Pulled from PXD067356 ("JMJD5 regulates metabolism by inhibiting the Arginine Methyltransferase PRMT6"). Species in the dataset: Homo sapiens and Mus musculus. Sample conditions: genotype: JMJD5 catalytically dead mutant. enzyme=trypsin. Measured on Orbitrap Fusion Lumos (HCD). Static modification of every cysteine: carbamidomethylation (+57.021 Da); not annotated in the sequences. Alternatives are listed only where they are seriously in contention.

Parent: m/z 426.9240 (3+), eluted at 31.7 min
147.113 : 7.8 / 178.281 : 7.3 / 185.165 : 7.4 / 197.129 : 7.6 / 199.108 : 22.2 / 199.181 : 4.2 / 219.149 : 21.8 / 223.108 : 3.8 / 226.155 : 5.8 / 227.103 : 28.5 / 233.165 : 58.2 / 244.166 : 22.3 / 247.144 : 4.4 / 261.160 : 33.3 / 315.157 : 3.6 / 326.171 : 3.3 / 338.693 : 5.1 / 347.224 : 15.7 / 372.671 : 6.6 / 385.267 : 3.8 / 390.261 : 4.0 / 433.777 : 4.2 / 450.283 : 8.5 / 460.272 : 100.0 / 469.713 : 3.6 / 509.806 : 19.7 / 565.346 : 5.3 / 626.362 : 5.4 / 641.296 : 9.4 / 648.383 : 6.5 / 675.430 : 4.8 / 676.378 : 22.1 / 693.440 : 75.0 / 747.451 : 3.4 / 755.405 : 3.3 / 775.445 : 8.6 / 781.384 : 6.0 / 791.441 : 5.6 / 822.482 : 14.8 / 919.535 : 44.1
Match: LFVPEPRPVPK
Confidence in the match: near certain, 99%
Alternatives: none
Chemical formula: C62H99N15O14; Calculated monoisotopic mass: 1277.7496 Da; Intensity explained: 82%; Bonds covered: 6 of 10; Precursor neutral mass: 1277.750 Da; Residues whose order the peaks leave open: L1-F2, P6-V9
Assigned peaks:
ion	m/z
y(8)(2+)	460.272
y(6)	693.440
a(2)	233.165
y(8)	919.535
b(2)	261.160
internal PE	227.103
y(2)	244.166
internal PE-28	199.108
internal PEPRPV	676.378
internal FV-28	219.149
y(9)(2+)	509.806
y(6)(2+)	347.224
y(7)	822.482
internal PRPV	450.283
y(1)	147.113
internal VP	197.129
y(2)-18	226.155
internal FV	247.144
internal VPE	326.171